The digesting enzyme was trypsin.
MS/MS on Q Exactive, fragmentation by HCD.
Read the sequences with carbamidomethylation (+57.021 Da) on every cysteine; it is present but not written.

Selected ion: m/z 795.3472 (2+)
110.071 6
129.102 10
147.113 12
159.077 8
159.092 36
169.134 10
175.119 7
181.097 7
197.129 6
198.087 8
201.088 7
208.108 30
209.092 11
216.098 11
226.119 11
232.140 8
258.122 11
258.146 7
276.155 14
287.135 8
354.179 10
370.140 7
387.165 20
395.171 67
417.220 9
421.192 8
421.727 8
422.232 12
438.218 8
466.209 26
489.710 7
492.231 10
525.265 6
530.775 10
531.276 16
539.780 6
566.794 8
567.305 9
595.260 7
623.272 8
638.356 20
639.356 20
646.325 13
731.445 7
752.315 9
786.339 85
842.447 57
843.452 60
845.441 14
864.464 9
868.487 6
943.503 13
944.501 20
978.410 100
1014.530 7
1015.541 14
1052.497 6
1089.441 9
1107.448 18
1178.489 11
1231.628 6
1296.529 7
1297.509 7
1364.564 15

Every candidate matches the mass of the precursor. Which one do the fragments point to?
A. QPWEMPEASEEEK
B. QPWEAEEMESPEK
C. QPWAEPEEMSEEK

C: QPWAEPEEMSEEK. b and y ions matched to peaks: 5 for A, 7 for B and 11 for C.

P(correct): 99%
Peak assignments:
147.113  y1 +K
276.155  y2 +E
492.231  y4 +SE
623.272  y5 +M
752.315  y6 +E
978.410  y8 +PE
489.710  y8^2
1107.448  y9 +E
1178.489  y10 +A
1364.564  y11 +W
226.119  b2 +QP
129.102  y1-H2O
258.146  y2-H2O
1089.441  y9-H2O
208.108  b2-H2O
209.092  b2-NH3
395.171  b3-NH3
466.209  b4-NH3
1296.529  b11-H2O
1297.509  b11-NH3
786.339  precursor-H2O^2
201.088  int(AE)
258.122  int(WA)
387.165  int(WAE)
159.092  imm(W)